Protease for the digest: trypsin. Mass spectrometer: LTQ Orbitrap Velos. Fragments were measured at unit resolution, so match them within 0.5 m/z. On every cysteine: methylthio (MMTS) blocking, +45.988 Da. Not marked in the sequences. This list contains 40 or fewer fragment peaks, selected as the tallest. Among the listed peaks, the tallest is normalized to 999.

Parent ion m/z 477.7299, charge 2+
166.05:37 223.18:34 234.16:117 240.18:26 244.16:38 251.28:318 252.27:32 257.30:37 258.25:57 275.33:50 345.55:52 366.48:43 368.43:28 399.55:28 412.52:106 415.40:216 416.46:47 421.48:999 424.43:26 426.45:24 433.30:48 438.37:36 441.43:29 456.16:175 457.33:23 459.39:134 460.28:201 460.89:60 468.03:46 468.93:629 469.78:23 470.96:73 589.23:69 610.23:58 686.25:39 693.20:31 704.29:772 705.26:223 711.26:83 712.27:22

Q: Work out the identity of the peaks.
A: 244.16 -> y2 +PK, 589.23 -> y5 +DET, 704.29 -> y6 +D, 421.48 -> y7++ +H, 251.28 -> b2 +IH, 610.23 -> b5 +DDE, 711.26 -> b6 +T, 456.16 -> y4-H2O, 686.25 -> y6-H2O, 234.16 -> b2-NH3, 693.20 -> b6-H2O, 223.18 -> a2, 468.93 -> precursor-H2O++, 457.33 -> y4-H2O isotope, 705.26 -> y6 isotope, 712.27 -> b6 isotope

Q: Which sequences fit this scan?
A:
- IHDDETPK, secure, 99%

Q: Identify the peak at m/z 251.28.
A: m/z 251.28 is identified as b2, representing the first 2 residues (IH), charge 1+.

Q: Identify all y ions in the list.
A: y2, y5, y6 and y7.